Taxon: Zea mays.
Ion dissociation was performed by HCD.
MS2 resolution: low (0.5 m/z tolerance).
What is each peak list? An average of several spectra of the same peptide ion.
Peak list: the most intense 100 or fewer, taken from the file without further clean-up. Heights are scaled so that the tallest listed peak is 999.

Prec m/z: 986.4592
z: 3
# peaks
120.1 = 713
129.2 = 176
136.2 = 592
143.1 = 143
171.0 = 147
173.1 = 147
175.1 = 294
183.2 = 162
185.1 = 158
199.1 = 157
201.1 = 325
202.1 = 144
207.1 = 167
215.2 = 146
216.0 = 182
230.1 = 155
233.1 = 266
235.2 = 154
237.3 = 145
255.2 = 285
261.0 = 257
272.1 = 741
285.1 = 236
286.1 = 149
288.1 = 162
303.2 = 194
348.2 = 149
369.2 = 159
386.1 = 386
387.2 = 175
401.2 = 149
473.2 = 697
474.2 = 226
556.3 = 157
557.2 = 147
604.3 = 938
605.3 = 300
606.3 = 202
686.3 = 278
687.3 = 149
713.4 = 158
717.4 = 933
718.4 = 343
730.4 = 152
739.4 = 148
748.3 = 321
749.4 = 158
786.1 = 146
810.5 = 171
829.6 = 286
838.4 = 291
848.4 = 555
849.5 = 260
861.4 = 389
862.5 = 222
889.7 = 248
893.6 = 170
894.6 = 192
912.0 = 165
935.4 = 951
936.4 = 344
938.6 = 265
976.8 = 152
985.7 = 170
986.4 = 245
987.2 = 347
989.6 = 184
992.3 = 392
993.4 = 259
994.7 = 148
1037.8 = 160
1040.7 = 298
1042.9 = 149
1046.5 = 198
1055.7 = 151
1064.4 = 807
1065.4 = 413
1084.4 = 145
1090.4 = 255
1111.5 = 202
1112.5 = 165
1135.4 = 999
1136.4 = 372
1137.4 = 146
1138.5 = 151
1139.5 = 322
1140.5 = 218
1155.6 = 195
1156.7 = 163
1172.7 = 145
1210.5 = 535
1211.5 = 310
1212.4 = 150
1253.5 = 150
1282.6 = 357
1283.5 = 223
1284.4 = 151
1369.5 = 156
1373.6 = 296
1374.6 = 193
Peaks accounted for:
175.1 → y1
272.1 → y2
386.1 → y3
473.2 → y4
237.3 → y4^2+
604.3 → y5
717.4 → y6
848.4 → y7
935.4 → y8
1064.4 → y9
1135.4 → y10
1282.6 → y11
1369.5 → y12
171.0 → b2
401.2 → b4
748.3 → b7
861.4 → b8
992.3 → b9
1139.5 → b10
1210.5 → b11
1373.6 → b12
838.4 → b15^2+
912.0 → b16^2+
1055.7 → b19^2+
369.2 → y3-17
143.1 → a2
1046.5 → b19-18^2+ or y9-18
120.1 → imm(F)
136.2 → imm(Y)
474.2 → y4 13C
605.3 → y5 13C
718.4 → y6 13C
749.4 → b7 13C
849.5 → y7 13C
862.5 → b8 13C
936.4 → y8 13C
993.4 → b9 13C
1065.4 → y9 13C
1136.4 → y10 13C
1140.5 → b10 13C
1211.5 → b11 13C
1283.5 → y11 13C
1374.6 → b12 13C
Candidates:
* VADDPIHIMFAYTNSFAESMLMSNPR, near certain, 99%
Modified residues: none | Molecular formula: C130H197N33O40S3 | Calculated mass: 2956.3558 Da | Matched intensity: 61% | Cleavages seen: 20 of 25 | Stretches of unproven order: V1-A2, P5-H7, T13-N14